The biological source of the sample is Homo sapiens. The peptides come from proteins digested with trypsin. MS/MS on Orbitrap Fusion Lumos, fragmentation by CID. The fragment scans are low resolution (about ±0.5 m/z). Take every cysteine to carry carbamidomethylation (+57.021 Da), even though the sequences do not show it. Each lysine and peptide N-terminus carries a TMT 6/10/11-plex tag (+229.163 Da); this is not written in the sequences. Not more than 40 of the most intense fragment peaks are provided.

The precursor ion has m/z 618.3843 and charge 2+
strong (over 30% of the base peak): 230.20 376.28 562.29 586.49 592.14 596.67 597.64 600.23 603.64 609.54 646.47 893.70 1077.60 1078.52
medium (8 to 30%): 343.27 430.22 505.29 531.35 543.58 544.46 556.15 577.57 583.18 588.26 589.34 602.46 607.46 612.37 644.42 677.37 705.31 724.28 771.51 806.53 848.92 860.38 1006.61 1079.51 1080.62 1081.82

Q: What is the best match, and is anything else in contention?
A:
  LSTLSEK (0.99)

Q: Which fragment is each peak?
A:
b1 343.27
y1 376.28
b2 430.22
y2 505.29
b3 531.35
y3 592.14
prec-H2O++ 609.54
b4 644.42
y4 705.31
y5 806.53
b6 860.38
y6 893.70

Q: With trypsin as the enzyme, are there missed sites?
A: No site was missed.

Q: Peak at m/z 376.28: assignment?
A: m/z 376.28 is identified as y1, representing the last residue (K), charge 1+.

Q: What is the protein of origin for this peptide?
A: Apolipoprotein A-I (APOA1, P02647), residues 224 to 230.

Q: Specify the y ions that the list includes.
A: y1, y2, y3, y4, y5 and y6.